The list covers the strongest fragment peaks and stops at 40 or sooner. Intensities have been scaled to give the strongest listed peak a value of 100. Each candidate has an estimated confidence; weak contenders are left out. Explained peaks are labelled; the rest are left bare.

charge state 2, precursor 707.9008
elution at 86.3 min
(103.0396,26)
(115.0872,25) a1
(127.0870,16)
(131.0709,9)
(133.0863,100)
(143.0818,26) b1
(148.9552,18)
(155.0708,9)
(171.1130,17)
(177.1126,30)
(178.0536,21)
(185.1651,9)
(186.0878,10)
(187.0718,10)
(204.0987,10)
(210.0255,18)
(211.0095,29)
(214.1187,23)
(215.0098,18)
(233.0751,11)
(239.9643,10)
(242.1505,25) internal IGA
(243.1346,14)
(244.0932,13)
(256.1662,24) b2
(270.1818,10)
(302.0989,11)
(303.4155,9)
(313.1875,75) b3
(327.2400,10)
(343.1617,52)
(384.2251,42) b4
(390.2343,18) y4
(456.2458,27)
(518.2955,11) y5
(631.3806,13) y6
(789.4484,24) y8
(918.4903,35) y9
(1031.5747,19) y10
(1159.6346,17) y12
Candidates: {"[Carbamyl]-VIGAIESALQTAAK": "90%"}
Modifications: carbamylation on the N-terminus
Chemical formula: C61H107N17O21
Calculated monoisotopic mass: 1413.7827 Da
Precursor mass error: +3.0 ppm
Bond coverage: 9 of 13
Source protein: Transcription termination/antitermination protein NusA (nusA, A0A0S4KVX4)
Protein's organism: Candidatus Nitrospira

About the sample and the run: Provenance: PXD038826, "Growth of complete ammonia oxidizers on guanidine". In terms of species, the sample is from Candidatus Nitrospira inopinata. Digestion: trypsin. Acquired on Q Exactive HF with HCD.